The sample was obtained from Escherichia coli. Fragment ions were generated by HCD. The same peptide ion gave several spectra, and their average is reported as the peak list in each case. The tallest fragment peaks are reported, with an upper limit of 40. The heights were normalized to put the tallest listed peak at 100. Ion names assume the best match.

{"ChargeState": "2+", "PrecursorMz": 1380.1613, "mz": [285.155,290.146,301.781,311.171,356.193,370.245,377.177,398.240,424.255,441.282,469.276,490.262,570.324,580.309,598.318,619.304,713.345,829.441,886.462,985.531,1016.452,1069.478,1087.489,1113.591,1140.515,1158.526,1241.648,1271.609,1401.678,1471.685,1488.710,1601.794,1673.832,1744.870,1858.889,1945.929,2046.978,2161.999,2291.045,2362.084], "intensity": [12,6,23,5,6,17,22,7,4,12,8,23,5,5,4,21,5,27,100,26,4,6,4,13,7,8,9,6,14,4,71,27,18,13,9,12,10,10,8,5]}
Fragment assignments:
886.462 → y8
1488.710 → y13
829.441 → y7
1601.794 → y14
985.531 → y9
490.262 → y4
377.177 → y3
619.304 → y5
370.245 → a5
1401.678 → y12
1113.591 → y10
1945.929 → y18
285.155 → b4
441.282 → a6
2046.978 → y19
2161.999 → y20
1241.648 → y11
1858.889 → y17
1158.526 → b13
469.276 → b6
2291.045 → y21
398.240 → b5
1140.515 → b13-H2O
290.146 → y2
356.193 → int. QQV
1069.478 → b12-H2O
1271.609 → b14
2362.084 → y22
580.309 → b7-H2O
713.345 → b8
570.324 → a7
1471.685 → y13-NH3
598.318 → b7
1016.452 → b11
1087.489 → b12
First choice: GGLGLAEDTSDAAISC(cam)QQVGPIELSDR
Confidence in the match: very strong
Molecular formula: C113H187N33O45S
Calculated monoisotopic mass: 2758.3080 Da
Residues whose order the peaks leave open: G1-G4, P21-I22, D26-R27